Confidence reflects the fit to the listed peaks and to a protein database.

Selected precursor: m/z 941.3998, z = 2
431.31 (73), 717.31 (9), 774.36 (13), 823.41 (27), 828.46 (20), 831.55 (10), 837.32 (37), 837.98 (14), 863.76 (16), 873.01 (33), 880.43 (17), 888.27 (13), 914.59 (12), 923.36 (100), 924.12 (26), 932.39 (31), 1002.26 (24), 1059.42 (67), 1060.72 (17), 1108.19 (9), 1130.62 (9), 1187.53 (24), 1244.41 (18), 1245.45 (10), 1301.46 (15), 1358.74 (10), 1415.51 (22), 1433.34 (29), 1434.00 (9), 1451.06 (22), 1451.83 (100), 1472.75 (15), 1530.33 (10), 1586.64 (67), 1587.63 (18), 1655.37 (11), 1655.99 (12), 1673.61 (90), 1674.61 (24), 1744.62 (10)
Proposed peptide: HASGGGGGGGGAGGGGGGGGGDAGGAR
P(correct): 99%
Also possible: -
Calculated mass: 1880.7858 Da
Explained intensity: 77%
Bonds covered: 17 of 26
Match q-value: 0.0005
Residues the ladder does not order: G19-D22, A23-R27
Fragment assignments: 431.31 -> y5, 717.31 -> y9, 774.36 -> y10, 823.41 -> b12, 828.46 -> y25-H2O++, 831.55 -> y11, 837.32 -> y25++, 873.01 -> y26++, 880.43 -> b13, 888.27 -> y12, 932.39 -> precursor-H2O++, 1002.26 -> y14, 1059.42 -> y15, 1108.19 -> b17, 1130.62 -> y16, 1187.53 -> y17, 1244.41 -> y18, 1245.45 -> y18 isotope, 1301.46 -> y19, 1358.74 -> y20, 1415.51 -> y21, 1433.34 -> b22-H2O, 1451.83 -> b22, 1472.75 -> y22, 1586.64 -> y24, 1587.63 -> y24 isotope, 1673.61 -> y25, 1674.61 -> y25 isotope, 1744.62 -> y26

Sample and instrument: organism=Oryza sativa. Sample conditions: material: undifferentiated cultured cells; extract: tryptic digest; fraction: SCX fraction 2. Proteins were proteolysed with trypsin. The data come from LTQ Orbitrap. MS2 resolution: low (0.5 m/z tolerance).